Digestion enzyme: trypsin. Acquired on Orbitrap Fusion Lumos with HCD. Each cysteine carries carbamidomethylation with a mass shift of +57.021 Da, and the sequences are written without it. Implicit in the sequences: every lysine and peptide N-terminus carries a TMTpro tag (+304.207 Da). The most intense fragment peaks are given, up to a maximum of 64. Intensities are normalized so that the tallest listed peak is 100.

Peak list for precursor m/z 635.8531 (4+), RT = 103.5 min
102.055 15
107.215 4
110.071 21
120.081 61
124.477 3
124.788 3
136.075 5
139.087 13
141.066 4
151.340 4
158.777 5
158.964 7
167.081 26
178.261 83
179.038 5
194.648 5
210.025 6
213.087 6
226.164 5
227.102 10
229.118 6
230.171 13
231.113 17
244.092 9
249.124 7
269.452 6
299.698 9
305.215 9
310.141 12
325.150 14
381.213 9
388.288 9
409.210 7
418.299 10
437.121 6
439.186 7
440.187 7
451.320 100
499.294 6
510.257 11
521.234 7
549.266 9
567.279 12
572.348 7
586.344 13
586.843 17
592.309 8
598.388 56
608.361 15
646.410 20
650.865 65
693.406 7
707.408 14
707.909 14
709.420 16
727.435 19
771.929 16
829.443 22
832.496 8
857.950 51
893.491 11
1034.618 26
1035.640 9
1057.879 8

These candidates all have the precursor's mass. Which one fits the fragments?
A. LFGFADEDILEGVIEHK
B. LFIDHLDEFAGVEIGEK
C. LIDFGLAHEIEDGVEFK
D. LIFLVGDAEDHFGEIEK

C.

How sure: very high, 99%
Labelled peaks: E immonium 102.06, H immonium 110.07, F immonium 120.08, y1^2 226.16, internal ID 229.12, y2^2 299.70, tag ion 305.22, b1 418.30, y1 451.32, b8^2 586.34, b8^2 M+1 586.84, y2 598.39, b3 646.41, b9^2 650.87, b10^2 707.41, b10^2 M+1 707.91, y3-18 709.42, y3 727.44, b11^2 771.93, b12^2 829.44, b5-18 832.50, b13^2 857.95, b7 1034.62